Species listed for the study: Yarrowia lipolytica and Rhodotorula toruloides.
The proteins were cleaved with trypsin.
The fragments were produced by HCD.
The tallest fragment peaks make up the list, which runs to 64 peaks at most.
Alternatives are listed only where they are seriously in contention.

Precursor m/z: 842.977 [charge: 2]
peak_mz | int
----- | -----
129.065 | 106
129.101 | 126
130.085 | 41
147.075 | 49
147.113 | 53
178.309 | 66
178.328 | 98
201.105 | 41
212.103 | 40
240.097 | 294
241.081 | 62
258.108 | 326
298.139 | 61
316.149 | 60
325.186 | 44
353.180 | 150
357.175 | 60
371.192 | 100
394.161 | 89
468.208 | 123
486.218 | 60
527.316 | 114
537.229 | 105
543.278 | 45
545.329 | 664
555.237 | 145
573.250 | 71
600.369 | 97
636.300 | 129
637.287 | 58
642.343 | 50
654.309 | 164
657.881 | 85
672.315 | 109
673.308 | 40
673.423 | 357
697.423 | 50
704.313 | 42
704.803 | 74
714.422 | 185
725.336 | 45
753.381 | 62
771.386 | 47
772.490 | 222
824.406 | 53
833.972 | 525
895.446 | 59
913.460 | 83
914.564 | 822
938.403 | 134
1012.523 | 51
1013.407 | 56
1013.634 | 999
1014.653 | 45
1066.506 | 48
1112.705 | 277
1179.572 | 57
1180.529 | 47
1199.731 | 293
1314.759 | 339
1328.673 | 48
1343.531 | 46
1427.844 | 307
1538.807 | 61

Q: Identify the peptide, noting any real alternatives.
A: EQLDSVVAAVKPTSLK
ID confidence: 99%
Other contenders: nothing close

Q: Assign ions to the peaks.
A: 147.113 is y1 | 545.329 is y5 | 673.423 is y6 | 772.490 is y7 | 914.564 is y9 | 1013.634 is y10 | 1112.705 is y11 | 1199.731 is y12 | 600.369 is y12^2 | 1314.759 is y13 | 657.881 is y13^2 | 1427.844 is y14 | 714.422 is y14^2 | 258.108 is b2 | 371.192 is b3 | 486.218 is b4 | 573.250 is b5 | 672.315 is b6 | 771.386 is b7 | 913.460 is b9 | 1012.523 is b10 | 129.101 is y1-18 | 130.085 is y1-17 | 527.316 is y5-18 | 240.097 is b2-18 | 241.081 is b2-17 | 353.180 is b3-18 | 468.208 is b4-18 | 555.237 is b5-18 | 654.309 is b6-18 | 753.381 is b7-18 | 824.406 is b8-18 | 895.446 is b9-18 | 833.972 is prec-18^2 | 298.139 is int LDS-18 | 316.149 is int LDS | 357.175 is int QLD